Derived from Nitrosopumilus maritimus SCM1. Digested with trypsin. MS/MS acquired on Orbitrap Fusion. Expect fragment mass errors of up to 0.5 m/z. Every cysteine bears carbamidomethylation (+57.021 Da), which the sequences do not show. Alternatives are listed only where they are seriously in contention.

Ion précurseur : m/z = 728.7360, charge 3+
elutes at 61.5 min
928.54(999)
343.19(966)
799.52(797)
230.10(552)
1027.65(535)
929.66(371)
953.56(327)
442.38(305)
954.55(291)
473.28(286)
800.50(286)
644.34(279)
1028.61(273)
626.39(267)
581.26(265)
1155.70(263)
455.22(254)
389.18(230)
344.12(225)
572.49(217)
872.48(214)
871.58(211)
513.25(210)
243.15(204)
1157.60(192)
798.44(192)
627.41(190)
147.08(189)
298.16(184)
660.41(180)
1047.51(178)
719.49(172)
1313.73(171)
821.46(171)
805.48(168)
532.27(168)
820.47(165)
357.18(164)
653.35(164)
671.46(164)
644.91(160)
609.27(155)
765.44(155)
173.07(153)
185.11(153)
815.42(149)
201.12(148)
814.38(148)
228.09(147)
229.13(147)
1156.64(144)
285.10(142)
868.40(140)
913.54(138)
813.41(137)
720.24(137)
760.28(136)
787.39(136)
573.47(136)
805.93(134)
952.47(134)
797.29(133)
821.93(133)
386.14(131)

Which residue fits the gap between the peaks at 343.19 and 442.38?
Taking the difference yields 99.19, in agreement with valine (V), residue mass 99.07.

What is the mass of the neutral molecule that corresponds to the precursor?
Subtract 1.00728 from the m/z and multiply the result by 3: 2183.186 Da.

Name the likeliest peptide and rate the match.
NDIVALSASGTGAVEAGVVNLVK, 0.99

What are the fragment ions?
y1: 147.08
y4: 473.28
y5: 572.49
y6: 671.46
y8: 799.52
y10: 1027.65
y12: 1155.70
y14: 1313.73
y19++: 872.48
b2: 230.10
b3: 343.19
b4: 442.38
b5: 513.25
b6: 626.39
b13: 1157.60
b20++: 913.54
y9 or b10: 928.54
y8 isotope: 800.50
y10 isotope: 1028.61
y12 isotope: 1156.64